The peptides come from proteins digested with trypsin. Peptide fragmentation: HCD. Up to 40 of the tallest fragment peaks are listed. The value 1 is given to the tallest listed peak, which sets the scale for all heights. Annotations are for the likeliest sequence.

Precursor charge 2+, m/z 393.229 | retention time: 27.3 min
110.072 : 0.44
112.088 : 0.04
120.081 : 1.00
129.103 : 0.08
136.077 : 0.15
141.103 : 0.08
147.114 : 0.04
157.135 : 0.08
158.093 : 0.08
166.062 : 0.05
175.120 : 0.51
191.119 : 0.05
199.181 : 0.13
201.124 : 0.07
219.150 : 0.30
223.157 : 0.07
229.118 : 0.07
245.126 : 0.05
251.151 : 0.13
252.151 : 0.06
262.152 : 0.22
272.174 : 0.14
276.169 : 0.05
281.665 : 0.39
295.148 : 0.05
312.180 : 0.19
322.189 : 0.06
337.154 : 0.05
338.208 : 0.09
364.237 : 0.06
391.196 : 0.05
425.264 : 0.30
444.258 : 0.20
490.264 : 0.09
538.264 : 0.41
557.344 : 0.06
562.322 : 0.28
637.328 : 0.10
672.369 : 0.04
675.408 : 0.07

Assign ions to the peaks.
y1 (175.12), y2 (276.17), y4 (444.26), y5 (557.34), y6 (672.37), b2 (229.12), y1-NH3 (158.09), a2 (201.12), R-NH3 immonium (112.09)

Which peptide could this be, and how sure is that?
#1 LDLPATR: very high, 98%

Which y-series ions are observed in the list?
y1, y2, y4, y5 and y6.

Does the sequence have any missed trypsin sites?
The peptide contains none.

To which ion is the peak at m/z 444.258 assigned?
Ion y4 is the peak at m/z 444.258: the last 4 residues (PATR), charge 1+.

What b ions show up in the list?
b2.